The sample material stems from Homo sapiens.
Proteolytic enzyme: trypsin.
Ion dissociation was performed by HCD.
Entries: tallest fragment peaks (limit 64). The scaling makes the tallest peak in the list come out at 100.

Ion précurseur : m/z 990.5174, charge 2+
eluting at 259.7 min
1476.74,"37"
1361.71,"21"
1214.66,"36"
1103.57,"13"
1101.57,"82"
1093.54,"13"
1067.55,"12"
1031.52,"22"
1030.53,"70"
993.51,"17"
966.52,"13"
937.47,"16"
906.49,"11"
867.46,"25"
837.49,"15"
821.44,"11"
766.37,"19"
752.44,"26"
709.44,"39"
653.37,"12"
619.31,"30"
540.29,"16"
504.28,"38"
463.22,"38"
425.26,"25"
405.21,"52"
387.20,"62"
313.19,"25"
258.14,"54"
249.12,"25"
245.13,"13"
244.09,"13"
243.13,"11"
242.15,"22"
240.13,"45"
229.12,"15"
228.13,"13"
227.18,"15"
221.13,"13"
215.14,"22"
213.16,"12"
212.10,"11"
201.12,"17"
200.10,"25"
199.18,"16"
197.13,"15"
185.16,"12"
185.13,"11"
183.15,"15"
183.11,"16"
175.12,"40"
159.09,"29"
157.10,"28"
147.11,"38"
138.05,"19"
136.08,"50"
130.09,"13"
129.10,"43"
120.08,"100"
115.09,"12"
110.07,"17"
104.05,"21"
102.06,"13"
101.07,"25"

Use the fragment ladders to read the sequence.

Neutral precursor mass: 1979.020 Da, from m/z 990.5174 at charge 2+.

y ions read from the C-terminal end; the starting point is water plus a proton (19.018):
y1 175.12: +156.10 = R
y3 425.26: +250.14 = a gap that could be H + L/I
y4 540.29: +115.03 = D
y5 653.37: +113.08 = L/I
y6 752.44: +99.07 = V
y7 867.46: +115.02 = D
y8 1030.53: +163.07 = Y
y9 1101.57: +71.04 = A
y10 1214.66: +113.09 = L/I
y11 1361.71: +147.05 = F
y12 1476.74: +115.03 = D
Intact peptide (MH+) less the final y ion: 503.29 = a stretch of undetermined residues

b fragments, read from the N-terminus, starting with one proton (1.007):
b(n) 157.10: +156.09 = a gap that could be R, or G + V
b(n) 258.14: +101.04 = T
b(n) 405.21: +147.07 = F
b(n) 504.28: +99.07 = V
b(n) 619.31: +115.03 = D
b(n) 766.37: +147.06 = F

Together the steps give <gap 156.09>TFVDFLAYDVLD<gap 250.14>R, with each open stretch written as its mass. L stands for leucine or isoleucine, which have the same mass.

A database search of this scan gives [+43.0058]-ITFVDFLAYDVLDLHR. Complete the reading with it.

Gap 156.09 -> [+43.0058]-I (156.090)
Gap 250.14 -> LH (250.143)
Whole peptide: calculated 1979.015 Da, measured 1979.020.

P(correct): 99%
Ions assigned:
175.12: y1
425.26: y3
540.29: y4
653.37: y5
752.44: y6
867.46: y7
1030.53: y8
1101.57: y9
1214.66: y10
1361.71: y11
1476.74: y12
157.10: b1
258.14: b2
405.21: b3
504.28: b4
619.31: b5
766.37: b6
240.13: b2-H2O
387.20: b3-H2O
129.10: a1
185.13: LA internal
185.16: VL-CO internal
201.12: LD-CO internal
213.16: VL internal
221.13: TF-CO internal
229.12: LD internal
249.12: TF internal
463.22: TFVD internal
110.07: imm. H
120.08: imm. F
136.08: imm. Y